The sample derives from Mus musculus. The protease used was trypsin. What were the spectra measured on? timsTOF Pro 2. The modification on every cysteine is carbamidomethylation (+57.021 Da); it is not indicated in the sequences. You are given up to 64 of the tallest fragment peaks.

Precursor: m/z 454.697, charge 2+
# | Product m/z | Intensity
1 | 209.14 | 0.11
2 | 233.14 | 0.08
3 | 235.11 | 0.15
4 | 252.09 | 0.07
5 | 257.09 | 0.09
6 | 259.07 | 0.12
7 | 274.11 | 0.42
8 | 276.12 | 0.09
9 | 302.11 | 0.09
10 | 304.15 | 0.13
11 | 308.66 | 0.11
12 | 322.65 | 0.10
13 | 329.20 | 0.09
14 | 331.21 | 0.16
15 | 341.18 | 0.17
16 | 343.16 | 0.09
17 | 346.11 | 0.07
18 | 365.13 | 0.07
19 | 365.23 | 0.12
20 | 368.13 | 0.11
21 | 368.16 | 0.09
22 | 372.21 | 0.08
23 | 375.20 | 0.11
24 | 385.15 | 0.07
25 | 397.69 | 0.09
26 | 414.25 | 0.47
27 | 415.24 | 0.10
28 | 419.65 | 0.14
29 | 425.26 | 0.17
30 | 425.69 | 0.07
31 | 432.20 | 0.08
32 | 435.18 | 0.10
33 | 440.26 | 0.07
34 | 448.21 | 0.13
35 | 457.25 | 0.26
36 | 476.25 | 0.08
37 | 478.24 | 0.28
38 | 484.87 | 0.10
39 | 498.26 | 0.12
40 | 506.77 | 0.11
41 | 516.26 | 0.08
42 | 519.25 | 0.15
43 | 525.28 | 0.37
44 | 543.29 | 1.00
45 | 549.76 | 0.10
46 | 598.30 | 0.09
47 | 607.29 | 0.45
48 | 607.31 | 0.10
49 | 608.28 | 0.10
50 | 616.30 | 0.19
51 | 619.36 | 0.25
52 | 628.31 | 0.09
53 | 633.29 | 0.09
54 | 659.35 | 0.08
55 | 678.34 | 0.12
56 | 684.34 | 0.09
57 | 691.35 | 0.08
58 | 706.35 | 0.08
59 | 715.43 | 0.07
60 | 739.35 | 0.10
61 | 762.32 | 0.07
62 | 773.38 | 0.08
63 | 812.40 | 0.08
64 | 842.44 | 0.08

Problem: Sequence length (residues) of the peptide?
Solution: Peptide length = 7 residues.

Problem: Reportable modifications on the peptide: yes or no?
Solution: Yes. Modification(s): oxidation on M4.

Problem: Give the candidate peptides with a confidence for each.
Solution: {"DWEM[Oxidation]VGR": 0.90}

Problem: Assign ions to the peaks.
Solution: a_2 = 274.11, b_2 = 302.11, y_5(2+) = 304.15, y_3 = 331.21, y_4-CH4SO = 414.25, y_4 = 478.24, y_5-CH4SO = 543.29, y_5 = 607.29

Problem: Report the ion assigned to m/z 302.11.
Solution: m/z 302.11 is labelled b_2, which refers to the first 2 residues (DW), charge 1+.

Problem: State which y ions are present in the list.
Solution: y3, y4 and y5.

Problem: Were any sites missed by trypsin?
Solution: None present.